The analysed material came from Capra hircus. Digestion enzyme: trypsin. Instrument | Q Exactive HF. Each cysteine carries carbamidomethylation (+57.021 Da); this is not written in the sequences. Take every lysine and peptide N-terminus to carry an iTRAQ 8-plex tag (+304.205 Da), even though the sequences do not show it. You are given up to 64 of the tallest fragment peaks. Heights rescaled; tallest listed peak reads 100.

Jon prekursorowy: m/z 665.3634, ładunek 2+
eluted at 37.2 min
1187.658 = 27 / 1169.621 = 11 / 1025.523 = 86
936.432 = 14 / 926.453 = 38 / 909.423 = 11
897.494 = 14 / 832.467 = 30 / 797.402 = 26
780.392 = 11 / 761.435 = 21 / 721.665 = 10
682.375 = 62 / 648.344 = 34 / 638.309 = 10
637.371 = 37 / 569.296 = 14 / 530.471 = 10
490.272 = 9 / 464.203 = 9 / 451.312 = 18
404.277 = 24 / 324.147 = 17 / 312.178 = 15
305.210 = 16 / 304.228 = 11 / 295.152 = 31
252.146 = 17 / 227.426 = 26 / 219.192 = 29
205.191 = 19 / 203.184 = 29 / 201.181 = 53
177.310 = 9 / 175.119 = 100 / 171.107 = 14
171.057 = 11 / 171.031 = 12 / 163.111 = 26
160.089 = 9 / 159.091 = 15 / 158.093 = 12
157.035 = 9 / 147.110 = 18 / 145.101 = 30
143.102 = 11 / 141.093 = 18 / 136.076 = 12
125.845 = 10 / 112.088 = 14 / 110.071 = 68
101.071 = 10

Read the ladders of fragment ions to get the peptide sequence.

Precursor m/z 665.3634 at 2+ works out to 1328.712 Da neutral mass.

y ladder, starting at 19.018 for water plus a proton, read from the C-terminus:
y1 175.119: +156.101 = R
y2 312.178: +137.059 = H
y4 569.296: +257.118 = possibly A + W, or E + Q (order not shown)
y5 682.375: +113.079 = L/I
y6 797.402: +115.027 = D
y7 926.453: +129.051 = E
Last y ion to whole peptide (MH+): 403.27 = V with the terminal +304.21

The b series goes from the N-terminus, and its starting value is a proton (1.007):
b1 404.277: +403.270 = V with the terminal +304.21
b3 648.344: +244.067 = possibly D + E (order not shown)
b4 761.435: +113.091 = L/I
b5 832.467: +71.032 = A
Step from the last b ion to MH+ less water: 479.24 = a stretch of undetermined residues

Across the two ladders, b 832.467 to the complement of y 312.178: 186.08 = W

Matched peptide: VEDLAWHR. Calculated mass: 1328.714 Da. The mass differences alone cannot distinguish L from I.

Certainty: 0.99
Peak labels: 175.119 -> y1 +R, 312.178 -> y2 +H, 569.296 -> y4 +AW, 682.375 -> y5 +L, 797.402 -> y6 +D, 926.453 -> y7 +E, 404.277 -> b1 +V, 648.344 -> b3 +ED, 761.435 -> b4 +L, 832.467 -> b5 +A, 158.093 -> y1-17, 295.152 -> y2-17, 780.392 -> y6-17, 909.423 -> y7-17, 324.147 -> int(WH), 110.071 -> H immonium, 112.088 -> R-17 immonium, 159.091 -> W immonium, 305.210 -> intact tag